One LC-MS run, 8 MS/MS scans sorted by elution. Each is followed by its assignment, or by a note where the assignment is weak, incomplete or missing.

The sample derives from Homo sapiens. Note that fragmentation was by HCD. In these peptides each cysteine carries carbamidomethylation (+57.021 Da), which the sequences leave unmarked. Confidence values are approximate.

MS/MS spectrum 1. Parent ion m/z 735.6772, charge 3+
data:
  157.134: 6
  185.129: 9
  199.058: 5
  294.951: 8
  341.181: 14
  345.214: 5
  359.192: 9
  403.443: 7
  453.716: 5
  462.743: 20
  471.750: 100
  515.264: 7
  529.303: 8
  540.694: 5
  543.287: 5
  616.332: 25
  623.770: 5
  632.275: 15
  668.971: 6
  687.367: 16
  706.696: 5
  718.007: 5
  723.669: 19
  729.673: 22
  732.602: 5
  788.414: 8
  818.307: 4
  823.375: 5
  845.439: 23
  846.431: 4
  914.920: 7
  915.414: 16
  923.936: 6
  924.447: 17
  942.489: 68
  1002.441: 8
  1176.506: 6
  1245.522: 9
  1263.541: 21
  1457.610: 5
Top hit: LASSPSTSDGGTDSPGTASPSPTK - 0.90
Peak identities: 471.75 -> y10²⁺; 942.49 -> y10; 616.33 -> y6; 845.44 -> y9; 729.67 -> precursor-H2O³⁺; 1263.54 -> b14; 462.74 -> y10-H2O²⁺; 687.37 -> y7; 915.41 -> y20-NH3²⁺; 341.18 -> b4-H2O; 1245.52 -> b14-H2O; 185.13 -> b2; 359.19 -> b4; 529.30 -> y5; 788.41 -> y8; 1002.44 -> y22-NH3²⁺; 914.92 -> y20-H2O²⁺; 515.26 -> y11²⁺; 1176.51 -> b13; 157.13 -> a2; 923.94 -> y20²⁺; 823.38 -> y18-NH3²⁺; 543.29 -> b6; 345.21 -> y3

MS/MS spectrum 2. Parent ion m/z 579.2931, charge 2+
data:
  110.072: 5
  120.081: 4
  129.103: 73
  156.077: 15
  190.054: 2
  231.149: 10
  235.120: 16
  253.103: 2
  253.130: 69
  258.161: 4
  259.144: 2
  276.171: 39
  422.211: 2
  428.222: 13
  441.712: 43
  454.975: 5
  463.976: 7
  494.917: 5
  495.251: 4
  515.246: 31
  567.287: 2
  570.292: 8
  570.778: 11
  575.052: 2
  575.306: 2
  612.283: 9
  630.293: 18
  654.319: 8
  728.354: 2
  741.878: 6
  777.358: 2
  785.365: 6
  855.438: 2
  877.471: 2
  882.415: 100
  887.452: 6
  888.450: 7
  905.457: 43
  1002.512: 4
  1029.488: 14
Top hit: KFPMSQSVPH - 0.99
Peak identities: 882.42 -> y8; 253.13 -> y2; 441.71 -> y8²⁺; 905.46 -> b8; 276.17 -> b2; 515.25 -> y9²⁺; 630.29 -> PMSQSV internal; 235.12 -> y2-H2O; 156.08 -> y1; 1029.49 -> y9; 570.78 -> precursor-NH3²⁺; 570.29 -> precursor-H2O²⁺; 654.32 -> y6; 887.45 -> b8-H2O; 785.37 -> y7; 110.07 -> imm H; 258.16 -> b2-H2O; 120.08 -> imm F; 1002.51 -> b9; 567.29 -> y5; 259.14 -> b2-NH3

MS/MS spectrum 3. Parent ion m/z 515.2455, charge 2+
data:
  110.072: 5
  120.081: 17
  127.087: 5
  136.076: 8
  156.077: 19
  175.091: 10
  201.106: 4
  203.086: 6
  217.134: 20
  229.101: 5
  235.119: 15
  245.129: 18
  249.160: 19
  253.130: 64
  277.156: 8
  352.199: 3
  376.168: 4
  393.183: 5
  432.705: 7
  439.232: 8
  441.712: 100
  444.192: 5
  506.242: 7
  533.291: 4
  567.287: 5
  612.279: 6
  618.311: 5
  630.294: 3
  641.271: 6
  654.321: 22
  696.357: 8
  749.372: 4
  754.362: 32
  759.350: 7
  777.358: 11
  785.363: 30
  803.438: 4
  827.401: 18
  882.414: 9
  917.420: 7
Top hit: FPMSQSVPH - 0.99
Peak identities: 441.71 -> y8²⁺; 253.13 -> y2; 785.36 -> y7; 654.32 -> y6; 217.13 -> a2; 156.08 -> y1; 245.13 -> b2; 120.08 -> imm F; 235.12 -> y2-H2O; 777.36 -> b7; 882.41 -> y8; 439.23 -> y4; 759.35 -> b7-H2O; 432.71 -> y8-H2O²⁺; 506.24 -> precursor-H2O²⁺; 110.07 -> imm H; 444.19 -> PMSQ internal; 229.10 -> PM internal; 567.29 -> y5; 393.18 -> y7²⁺; 201.11 -> PM-CO internal; 376.17 -> b3; 749.37 -> a7; 630.29 -> PMSQSV internal; 352.20 -> y3

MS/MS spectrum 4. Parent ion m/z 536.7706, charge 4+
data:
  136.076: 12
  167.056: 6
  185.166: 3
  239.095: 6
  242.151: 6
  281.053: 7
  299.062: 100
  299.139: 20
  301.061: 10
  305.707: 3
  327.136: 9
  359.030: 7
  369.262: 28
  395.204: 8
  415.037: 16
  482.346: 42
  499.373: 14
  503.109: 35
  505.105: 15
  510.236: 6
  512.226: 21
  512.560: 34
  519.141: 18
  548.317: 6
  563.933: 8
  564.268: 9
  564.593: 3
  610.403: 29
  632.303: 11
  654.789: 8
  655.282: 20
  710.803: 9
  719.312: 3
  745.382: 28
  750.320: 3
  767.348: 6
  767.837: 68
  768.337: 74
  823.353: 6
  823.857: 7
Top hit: RLVLQPQSN(deam)MHETVDGYR - 0.60 / RLVLQPQ(deam)SNMHETVDGYR - 0.30
Peak identities (best match): 768.34 -> y13²⁺+i; 767.84 -> y13²⁺; 482.35 -> b4; 512.56 -> y13³⁺+i; 610.40 -> b5; 369.26 -> b3; 512.23 -> y13³⁺; 655.28 -> y11²⁺; 136.08 -> imm Y; 710.80 -> y12-NH3²⁺; 395.20 -> y3; 823.86 -> y14-NH3²⁺+i; 510.24 -> y4; 823.35 -> y14-NH3²⁺; 305.71 -> b5²⁺; 719.31 -> y12²⁺

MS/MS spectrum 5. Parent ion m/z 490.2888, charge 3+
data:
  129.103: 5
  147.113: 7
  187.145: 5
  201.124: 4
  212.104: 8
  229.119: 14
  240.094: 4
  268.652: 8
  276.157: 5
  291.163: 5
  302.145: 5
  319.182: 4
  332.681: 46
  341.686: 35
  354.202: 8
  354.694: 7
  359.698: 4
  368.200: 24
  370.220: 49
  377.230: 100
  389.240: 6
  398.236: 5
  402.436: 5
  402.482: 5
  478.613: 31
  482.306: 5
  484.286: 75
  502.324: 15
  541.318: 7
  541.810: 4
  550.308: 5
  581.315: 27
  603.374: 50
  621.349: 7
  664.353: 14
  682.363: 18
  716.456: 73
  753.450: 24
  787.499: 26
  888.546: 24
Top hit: RVNPNTALTLLEK - 0.99
Peak identities: 484.29 -> precursor-H2O³⁺; 716.46 -> y6; 603.37 -> y5; 370.22 -> b3; 332.68 -> b6-H2O²⁺; 341.69 -> b6²⁺; 581.32 -> b5; 787.50 -> y7; 888.55 -> y8; 368.20 -> b7-H2O²⁺; 682.36 -> b6; 502.32 -> y4; 664.35 -> b6-H2O; 212.10 -> NP internal; 541.32 -> y10-H2O²⁺; 147.11 -> y1; 389.24 -> y3; 291.16 -> b5²⁺; 129.10 -> y1-H2O; 276.16 -> y2; 541.81 -> y10-NH3²⁺

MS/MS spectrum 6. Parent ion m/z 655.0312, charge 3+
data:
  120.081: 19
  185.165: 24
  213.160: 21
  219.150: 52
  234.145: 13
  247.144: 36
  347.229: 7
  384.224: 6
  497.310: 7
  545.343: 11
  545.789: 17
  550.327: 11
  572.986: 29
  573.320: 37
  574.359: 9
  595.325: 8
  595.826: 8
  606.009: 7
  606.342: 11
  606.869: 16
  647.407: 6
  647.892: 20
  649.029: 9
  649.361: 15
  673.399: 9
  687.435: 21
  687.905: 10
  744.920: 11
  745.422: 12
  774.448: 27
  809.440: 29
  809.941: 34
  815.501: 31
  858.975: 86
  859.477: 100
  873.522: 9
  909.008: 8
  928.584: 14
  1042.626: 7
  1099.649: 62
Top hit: FVVEDHILHVTQGLVTR - 0.90
Peak identities: 859.48 -> y15²⁺+i; 858.98 -> y15²⁺; 219.15 -> a2; 573.32 -> y15³⁺+i; 247.14 -> b2; 809.94 -> y14²⁺+i; 809.44 -> y14²⁺; 572.99 -> y15³⁺; 774.45 -> y7; 120.08 -> imm F; 545.79 -> b9²⁺; 649.36 -> precursor-NH3³⁺; 745.42 -> y13²⁺+i; 606.34 -> y16³⁺+i; 744.92 -> y13²⁺; 545.34 -> y5; 673.40 -> y6; 649.03 -> precursor-H2O³⁺; 873.52 -> y8; 595.83 -> b10²⁺+i; 595.33 -> b10²⁺; 606.01 -> y16³⁺

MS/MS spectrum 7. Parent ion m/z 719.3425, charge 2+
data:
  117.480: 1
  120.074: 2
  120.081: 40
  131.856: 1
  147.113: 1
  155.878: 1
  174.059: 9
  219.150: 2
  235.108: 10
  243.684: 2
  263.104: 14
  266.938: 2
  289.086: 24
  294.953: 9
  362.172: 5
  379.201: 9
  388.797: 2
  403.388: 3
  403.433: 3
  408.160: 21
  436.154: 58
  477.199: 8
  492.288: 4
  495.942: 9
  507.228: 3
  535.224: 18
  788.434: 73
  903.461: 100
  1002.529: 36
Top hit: (ac)-MDFVDPAQITMK - 0.99
Peak identities: 903.46 -> y8; 788.43 -> y7; 436.15 -> b3; 120.08 -> imm F; 1002.53 -> y9; 289.09 -> b2; 408.16 -> a3; 535.22 -> b4; 263.10 -> DF internal; 235.11 -> DF-CO internal; 174.06 -> b1; 379.20 -> y3; 477.20 -> DFVD internal; 362.17 -> y3-NH3; 492.29 -> y4; 507.23 -> a4; 147.11 -> y1

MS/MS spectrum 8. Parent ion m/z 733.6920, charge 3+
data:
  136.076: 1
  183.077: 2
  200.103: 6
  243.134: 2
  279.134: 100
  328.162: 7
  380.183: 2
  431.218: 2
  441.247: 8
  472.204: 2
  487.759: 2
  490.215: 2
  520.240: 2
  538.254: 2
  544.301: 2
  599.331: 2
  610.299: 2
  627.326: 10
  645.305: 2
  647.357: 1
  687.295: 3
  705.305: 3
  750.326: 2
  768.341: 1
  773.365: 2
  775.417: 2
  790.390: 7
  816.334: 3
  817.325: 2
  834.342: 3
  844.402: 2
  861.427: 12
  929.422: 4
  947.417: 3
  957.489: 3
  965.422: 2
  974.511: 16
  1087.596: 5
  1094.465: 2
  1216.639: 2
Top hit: AQQLWYAIIESQTETGTPY - 0.99
Peak identities: 279.13 -> y2; 974.51 -> b8; 861.43 -> b7; 627.33 -> b5; 441.25 -> b4; 328.16 -> b3; 790.39 -> b6; 200.10 -> b2; 1087.60 -> b9; 957.49 -> b8-NH3; 243.13 -> IE internal; 773.37 -> b6-NH3; 965.42 -> y9-H2O; 750.33 -> y7-H2O; 599.33 -> a5; 844.40 -> b7-NH3; 380.18 -> y3; 520.24 -> y5-H2O; 1094.47 -> y10-H2O; 1216.64 -> b10; 610.30 -> b5-NH3; 183.08 -> b2-NH3; 538.25 -> y5; 768.34 -> y7; 136.08 -> imm Y